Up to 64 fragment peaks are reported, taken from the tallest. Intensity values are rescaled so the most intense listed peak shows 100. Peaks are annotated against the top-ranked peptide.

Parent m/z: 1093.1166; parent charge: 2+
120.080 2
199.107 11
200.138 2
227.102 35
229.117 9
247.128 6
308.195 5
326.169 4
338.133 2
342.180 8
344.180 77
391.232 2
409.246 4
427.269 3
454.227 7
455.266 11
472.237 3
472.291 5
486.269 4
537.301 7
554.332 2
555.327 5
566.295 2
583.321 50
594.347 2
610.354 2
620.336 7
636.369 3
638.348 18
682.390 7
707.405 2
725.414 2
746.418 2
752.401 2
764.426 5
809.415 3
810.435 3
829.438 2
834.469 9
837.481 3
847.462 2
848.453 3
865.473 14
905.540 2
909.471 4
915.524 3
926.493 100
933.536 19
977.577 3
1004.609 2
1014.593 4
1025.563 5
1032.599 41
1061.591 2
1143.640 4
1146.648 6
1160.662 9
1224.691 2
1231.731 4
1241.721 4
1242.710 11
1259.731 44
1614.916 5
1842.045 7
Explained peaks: 247.13 [y2]; 344.18 [y3]; 472.24 [y4]; 829.44 [y7]; 926.49 [y8]; 1025.56 [y9]; 636.37 [b6]; 764.43 [b7]; 865.47 [b8]; 1061.59 [b10]; 1160.66 [b11]; 1259.73 [b12]; 1842.05 [b17]; 229.12 [y2-H2O]; 326.17 [y3-H2O]; 454.23 [y4-H2O]; 909.47 [y8-NH3]; 746.42 [b7-H2O]; 847.46 [b8-H2O]; 848.45 [b8-NH3]; 1143.64 [b11-NH3]; 1241.72 [b12-H2O]; 1242.71 [b12-NH3]; 200.14 [a2]; 837.48 [a8]; 1231.73 [a12]; 199.11 [int TP]; 227.10 [int PE]; 308.20 [int IPP]; 342.18 [int PPF]; 409.25 [int PPLT]; 455.27 [int PPFL]; 486.27 [int PFLQ]; 537.30 [int PPLTQ]; 583.32 [int PPFLQ]; 638.35 [int PPLTQT]; 120.08 [Imm-F]
Best match: NIPPLTQTPVVVPPFLQPEV
Estimated confidence: 99%
Molecular formula: C104H165N23O28 | Theoretical neutral mass: 2184.2194 Da | Error: -0.4 ppm | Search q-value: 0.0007 | Taxon: Bos taurus | Neutral mass: 2184.219 Da

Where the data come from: The analysed material came from Mus musculus. Tissue homogenised in 6M guanidine HCl, proteins precipitated with 80% acetonitrile, HLB micro-elution SPE, reduction and alkylation; nano and normal flow LC-MS/MS on Ultimate 3000 with Q Exactive Plus, data-dependent acquisition, intact peptide search. Conditions of this sample: extract: 80% acetonitrile supernatant, HLB solid phase extraction, reduced and alkylated peptides. Proteolytic digestion was not part of the sample preparation.